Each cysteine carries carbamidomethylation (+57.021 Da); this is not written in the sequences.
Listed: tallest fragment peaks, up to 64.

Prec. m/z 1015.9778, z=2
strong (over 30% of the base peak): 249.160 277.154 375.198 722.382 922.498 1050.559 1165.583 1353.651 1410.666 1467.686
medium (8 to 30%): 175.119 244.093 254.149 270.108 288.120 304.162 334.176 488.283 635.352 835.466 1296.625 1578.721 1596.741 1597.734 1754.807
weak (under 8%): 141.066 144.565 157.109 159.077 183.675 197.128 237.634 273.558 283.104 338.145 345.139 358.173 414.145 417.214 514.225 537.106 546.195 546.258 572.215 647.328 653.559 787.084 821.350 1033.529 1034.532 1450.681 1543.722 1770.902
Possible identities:
- YIGTEGGGMDQSISFLAER [almost certain]
Elemental formula: C87H135N23O31S; Monoisotopic mass: 2029.9415 Da; Error: -0.2 ppm; Cleavages seen: 17 of 18; Source protein: N-acetylgalactosamine kinase (galk2, A0A8C4EIR2); Protein positions: 181-199; Order taken from the database: Y1-I2
Ions assigned: 141.07 int(GT-H2O) | 157.11 y1-H2O+ | 159.08 int(GT) | 175.12 y1+ | 244.09 int(DQ) | 249.16 a2+ | 270.11 int(GTE-H2O) | 277.15 b2+ | 288.12 int(GTE) | 304.16 y2+ | 334.18 b3+ | 345.14 int(GTEG) | 358.17 y3-NH3+ | 375.20 y3+ | 417.21 b4-H2O+ | 488.28 y4+ | 546.26 b5-H2O+ | 635.35 y5+ | 722.38 y6+ | 835.47 y7+ | 922.50 y8+ | 1033.53 y9-NH3+ | 1034.53 y9-NH3+ M+1 | 1050.56 y9+ | 1165.58 y10+ | 1296.63 y11+ | 1353.65 y12+ | 1410.67 y13+ | 1467.69 y14+ | 1578.72 y15-H2O+ | 1596.74 y15+ | 1597.73 y15+ M+1 | 1754.81 y17+

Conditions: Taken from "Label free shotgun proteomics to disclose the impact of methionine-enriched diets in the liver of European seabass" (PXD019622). The analysed material came from Dicentrarchus labrax. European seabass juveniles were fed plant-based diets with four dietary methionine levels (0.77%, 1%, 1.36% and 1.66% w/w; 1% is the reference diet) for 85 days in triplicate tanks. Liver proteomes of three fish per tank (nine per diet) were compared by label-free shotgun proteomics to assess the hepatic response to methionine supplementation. Sample details: material: liver; time: 85 days of feeding. Digested with trypsin. Instrument used: Q Exactive.